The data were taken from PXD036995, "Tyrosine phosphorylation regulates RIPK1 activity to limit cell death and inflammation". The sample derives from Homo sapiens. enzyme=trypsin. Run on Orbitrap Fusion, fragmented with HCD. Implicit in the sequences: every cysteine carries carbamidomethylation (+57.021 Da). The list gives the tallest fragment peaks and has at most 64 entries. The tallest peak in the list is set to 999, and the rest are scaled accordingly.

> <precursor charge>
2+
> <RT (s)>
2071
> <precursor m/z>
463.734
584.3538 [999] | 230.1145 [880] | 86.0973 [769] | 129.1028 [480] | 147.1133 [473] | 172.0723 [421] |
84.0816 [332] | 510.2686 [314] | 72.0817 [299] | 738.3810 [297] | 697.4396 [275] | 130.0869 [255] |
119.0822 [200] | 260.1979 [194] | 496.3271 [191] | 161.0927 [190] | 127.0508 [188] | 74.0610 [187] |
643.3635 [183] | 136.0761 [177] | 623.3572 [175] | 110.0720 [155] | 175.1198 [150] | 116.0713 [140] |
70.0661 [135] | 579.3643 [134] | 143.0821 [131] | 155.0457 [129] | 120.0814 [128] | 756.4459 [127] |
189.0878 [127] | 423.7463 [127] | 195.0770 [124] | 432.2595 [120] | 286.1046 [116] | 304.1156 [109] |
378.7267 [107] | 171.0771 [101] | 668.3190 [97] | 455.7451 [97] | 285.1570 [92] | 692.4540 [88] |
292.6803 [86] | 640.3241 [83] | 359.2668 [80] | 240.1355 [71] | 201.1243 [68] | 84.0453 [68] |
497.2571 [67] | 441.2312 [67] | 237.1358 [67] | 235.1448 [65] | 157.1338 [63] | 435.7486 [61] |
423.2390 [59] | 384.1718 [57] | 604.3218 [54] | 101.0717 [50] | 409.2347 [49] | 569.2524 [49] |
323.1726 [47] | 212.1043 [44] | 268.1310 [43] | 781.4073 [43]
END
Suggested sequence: STDISTFR 0.99
Mods: none | Backbone bonds with an ion: 5 of 7 | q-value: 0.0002 | Protein match: GH3 domain-containing protein (GHDC, Q8N2G8) | Position in protein: 87-94 | Species: Homo sapiens | Neutral mass: 925.453 Da
Annotation:
imm T	74.0610
imm L/I	86.0973
imm F	120.0814
a2	161.0927
b2-H2O	171.0771
y1	175.1198
b2	189.0878
b3-H2O	286.1046
b3	304.1156
y3	423.2390
y4	510.2686
y5	623.3572
y6	738.3810
Further peaks fit a co-eluting peptide: GNLM(+15.99)HVLK, charge 2, m/z 464.26; its peaks: y1 147.1133, b2 172.0723, y2 260.1979, b3 285.1570, y3 359.2668, y4 496.3271, b5 569.2524, y5 643.3635, b6 668.3190, y6 756.4459, b7 781.4073